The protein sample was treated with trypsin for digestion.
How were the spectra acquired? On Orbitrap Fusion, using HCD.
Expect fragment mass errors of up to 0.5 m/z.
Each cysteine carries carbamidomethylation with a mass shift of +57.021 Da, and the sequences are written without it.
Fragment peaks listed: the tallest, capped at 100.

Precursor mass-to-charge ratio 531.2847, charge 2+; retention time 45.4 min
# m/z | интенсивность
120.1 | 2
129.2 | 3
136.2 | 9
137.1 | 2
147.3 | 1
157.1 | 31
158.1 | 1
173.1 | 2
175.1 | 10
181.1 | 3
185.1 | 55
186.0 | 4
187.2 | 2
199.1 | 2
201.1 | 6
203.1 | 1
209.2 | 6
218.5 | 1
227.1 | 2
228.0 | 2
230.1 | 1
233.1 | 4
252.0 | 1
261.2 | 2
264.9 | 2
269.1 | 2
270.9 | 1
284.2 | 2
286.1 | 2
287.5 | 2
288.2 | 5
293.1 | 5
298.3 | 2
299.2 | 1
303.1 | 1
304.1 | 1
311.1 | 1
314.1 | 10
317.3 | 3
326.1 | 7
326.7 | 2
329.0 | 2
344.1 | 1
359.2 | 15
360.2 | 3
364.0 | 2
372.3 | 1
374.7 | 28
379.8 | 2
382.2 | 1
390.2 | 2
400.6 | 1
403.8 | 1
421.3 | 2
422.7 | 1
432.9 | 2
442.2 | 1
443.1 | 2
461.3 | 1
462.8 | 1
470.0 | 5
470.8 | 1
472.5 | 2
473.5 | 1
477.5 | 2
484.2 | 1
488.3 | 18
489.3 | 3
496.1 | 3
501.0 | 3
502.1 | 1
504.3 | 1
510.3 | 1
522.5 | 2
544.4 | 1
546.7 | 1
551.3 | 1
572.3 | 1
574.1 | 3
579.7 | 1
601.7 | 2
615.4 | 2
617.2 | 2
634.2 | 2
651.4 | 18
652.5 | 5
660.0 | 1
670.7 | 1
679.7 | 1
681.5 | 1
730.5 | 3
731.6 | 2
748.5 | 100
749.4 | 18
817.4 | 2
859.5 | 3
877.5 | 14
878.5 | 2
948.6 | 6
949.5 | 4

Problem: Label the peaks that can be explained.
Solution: y1 (175.1), y2 (288.2), y3 (359.2), y4 (488.3), y5 (651.4), y6 (748.5), y6++ (374.7), y7 (877.5), y8 (948.6), b2 (185.1), b3 (314.1), y6-H2O (730.5), a3 (286.1), a2 or y1-H2O (157.1), precursor-H2O++ (522.5), immonium Y (136.2), y3 13C (360.2), y4 13C (489.3), y5 13C (652.5), y6 13C (749.4), y7 13C (878.5), y8 13C (949.5)

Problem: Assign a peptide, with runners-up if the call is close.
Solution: LAEPYEALR
Confidence: 0.99